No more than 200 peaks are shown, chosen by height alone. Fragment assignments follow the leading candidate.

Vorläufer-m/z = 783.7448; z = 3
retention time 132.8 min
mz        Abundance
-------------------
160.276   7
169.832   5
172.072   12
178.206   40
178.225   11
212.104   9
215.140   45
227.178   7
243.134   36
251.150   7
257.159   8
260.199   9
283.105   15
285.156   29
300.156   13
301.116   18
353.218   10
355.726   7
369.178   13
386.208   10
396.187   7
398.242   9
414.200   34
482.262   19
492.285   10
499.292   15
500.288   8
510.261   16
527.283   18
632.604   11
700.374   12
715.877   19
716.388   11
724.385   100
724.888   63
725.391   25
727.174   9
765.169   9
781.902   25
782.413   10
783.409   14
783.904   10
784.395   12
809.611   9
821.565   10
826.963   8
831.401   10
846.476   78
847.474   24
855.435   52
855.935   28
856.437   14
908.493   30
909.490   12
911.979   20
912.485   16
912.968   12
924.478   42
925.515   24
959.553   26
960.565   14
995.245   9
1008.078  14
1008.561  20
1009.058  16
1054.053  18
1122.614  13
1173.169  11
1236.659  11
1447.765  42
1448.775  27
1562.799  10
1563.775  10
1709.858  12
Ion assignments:
172.072: int. GN
212.104: int. PN
215.140: a2
227.178: int. LI
243.134: b2
260.199: y2
283.105: int. EGN-H2O
285.156: int. GNL
300.156: b3
301.116: int. EGN
396.187: b4-H2O
398.242: int. GNLI
414.200: b4
492.285: y4
499.292: a5
510.261: b5-NH3
527.283: b5
700.374: int. PKETML
715.877: y12-NH3 2+
724.385: y12 2+
724.888: y12 2+ M+1
725.391: y12 2+ M+2
781.902: y13 2+
846.476: y7
847.474: y7 M+1
855.435: y14 2+
855.935: y14 2+ M+1
856.437: y14 2+ M+2
911.979: y15 2+
912.485: y15 2+ M+1
959.553: y8
960.565: y8 M+1
1054.053: y18 2+
1122.614: y9
1236.659: y10
1447.765: y12
1448.775: y12 M+1
1562.799: y13
1709.858: y14
ID: IEGNLIFDPNNYLPKETMLK, 99%
Mods: none
Chemical formula: C107H169N25O32S
Calculated monoisotopic mass: 2348.2086 Da
Precursor error: +1.7 ppm
Matched intensity: 67%
Backbone bonds with an ion: 13 of 19
Precursor neutral mass: 2348.213 Da
Order not shown by the fragments: I1-E2, P9-N10, P14-E16, T17-M18, L19-K20

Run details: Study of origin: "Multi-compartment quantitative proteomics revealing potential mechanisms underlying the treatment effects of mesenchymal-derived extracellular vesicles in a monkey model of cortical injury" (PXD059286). Derived from Macaca mulatta. Sample details: material: depleted plasma; health: cortical injury of primary motor cortex; time: 14 days after injury (before second infusion). Digested with trypsin. Mass spectrometer: Orbitrap Fusion Lumos. Fragmentation method: HCD.